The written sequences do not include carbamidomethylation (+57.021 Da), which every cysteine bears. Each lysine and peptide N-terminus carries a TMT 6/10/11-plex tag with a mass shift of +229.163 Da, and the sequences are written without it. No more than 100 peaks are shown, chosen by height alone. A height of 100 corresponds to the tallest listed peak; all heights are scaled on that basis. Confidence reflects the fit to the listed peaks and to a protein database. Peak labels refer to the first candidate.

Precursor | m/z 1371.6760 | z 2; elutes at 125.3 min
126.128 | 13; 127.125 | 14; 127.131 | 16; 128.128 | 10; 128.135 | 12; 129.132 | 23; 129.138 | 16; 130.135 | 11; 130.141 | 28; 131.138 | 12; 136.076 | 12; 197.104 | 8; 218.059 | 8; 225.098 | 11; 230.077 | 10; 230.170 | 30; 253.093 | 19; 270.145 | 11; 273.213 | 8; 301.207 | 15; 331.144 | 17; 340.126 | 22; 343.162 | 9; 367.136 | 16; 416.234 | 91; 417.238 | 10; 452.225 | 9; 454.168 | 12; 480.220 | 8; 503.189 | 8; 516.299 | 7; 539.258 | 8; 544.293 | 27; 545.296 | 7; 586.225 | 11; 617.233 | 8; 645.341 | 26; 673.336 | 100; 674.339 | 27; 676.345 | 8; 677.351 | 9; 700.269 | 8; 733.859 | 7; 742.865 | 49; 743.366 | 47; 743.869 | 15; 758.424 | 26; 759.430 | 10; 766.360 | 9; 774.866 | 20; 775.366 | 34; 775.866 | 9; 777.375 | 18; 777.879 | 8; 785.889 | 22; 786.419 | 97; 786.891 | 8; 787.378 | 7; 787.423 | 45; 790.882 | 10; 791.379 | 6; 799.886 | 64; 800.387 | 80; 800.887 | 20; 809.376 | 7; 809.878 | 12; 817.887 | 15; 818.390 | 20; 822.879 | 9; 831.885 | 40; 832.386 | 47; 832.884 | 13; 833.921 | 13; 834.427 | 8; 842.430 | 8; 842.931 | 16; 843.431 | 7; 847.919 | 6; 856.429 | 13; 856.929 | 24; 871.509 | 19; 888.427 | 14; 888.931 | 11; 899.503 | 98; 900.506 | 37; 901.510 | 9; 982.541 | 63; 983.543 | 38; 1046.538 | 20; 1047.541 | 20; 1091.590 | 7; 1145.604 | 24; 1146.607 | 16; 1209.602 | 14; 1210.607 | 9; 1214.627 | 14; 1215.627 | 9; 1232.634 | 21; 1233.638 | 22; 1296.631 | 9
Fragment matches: 673.336 b_4; 899.503 b_6; 786.419 b_5; 416.234 b_2; 982.541 b_7-CH4SO; 832.386 b_12++ isotope; 787.423 b_5 isotope; 831.885 b_12++; 983.543 b_7-CH4SO isotope; 900.506 b_6 isotope; 775.366 b_11++ isotope; 230.170 tag ion; 130.141 tag reporter; 674.339 b_4 isotope; 544.293 b_3; 645.341 a_4; 758.424 a_5; 1145.604 b_8-CH4SO; 129.132 tag reporter; 1233.638 b_9-CH4SO isotope; 340.126 internal-SHD; 1232.634 b_9-CH4SO; 1047.541 b_7 isotope; 1046.538 b_7; 774.866 b_11++; 871.509 a_6; 331.144 internal-ICG; 367.136 internal-HDN; 127.131 tag reporter; 1146.607 b_8-CH4SO isotope; 129.138 tag reporter; 301.207 b_1; 888.427 b_13++; 127.125 tag reporter; 1209.602 b_8; 126.128 tag reporter; 832.884 b_12++ 2nd isotope; 454.168 internal-SHDN; 128.135 tag reporter; 131.138 tag reporter; 136.076 immonium Y; 130.135 tag reporter; 888.931 b_13++ isotope; 128.128 tag reporter; 417.238 b_2 isotope; 759.430 a_5 isotope; 343.162 internal-DNI; 1296.631 b_9; 1210.607 b_8 isotope; 822.879 b_12-H2O++; 775.866 b_11++ 2nd isotope; 901.510 b_6 2nd isotope; 480.220 internal-HDNI; 503.189 internal-YSHD; 273.213 a_1; 545.296 b_3 isotope; 516.299 a_3
Call: ADQELLM(ox)YSHDNIICGITSVAF
Certainty: 99%
Alternative assignments: none close
PTMs: oxidation on M7
Elemental formula: C117[13C]4H189N28[15N]O39S2
Calculated mass: 2741.3243 Da
Mass error: +4.8 ppm
Bond coverage: 12 of 21
Source protein: Guanine nucleotide-binding protein G(I)/G(S)/G(T) subunit beta-2 (Gnb2, P62880)
Taxon: Mus musculus
Measured neutral mass: 2741.337 Da
Cleavage: one end was not made by the enzyme
Order not shown by the fragments: H10-D11, I14-F22

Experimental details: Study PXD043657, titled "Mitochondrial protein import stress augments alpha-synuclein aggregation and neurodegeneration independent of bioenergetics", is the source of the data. Species of origin: Mus musculus. Enzymatic digestion was performed using trypsin. The instrument used was Orbitrap Fusion Lumos.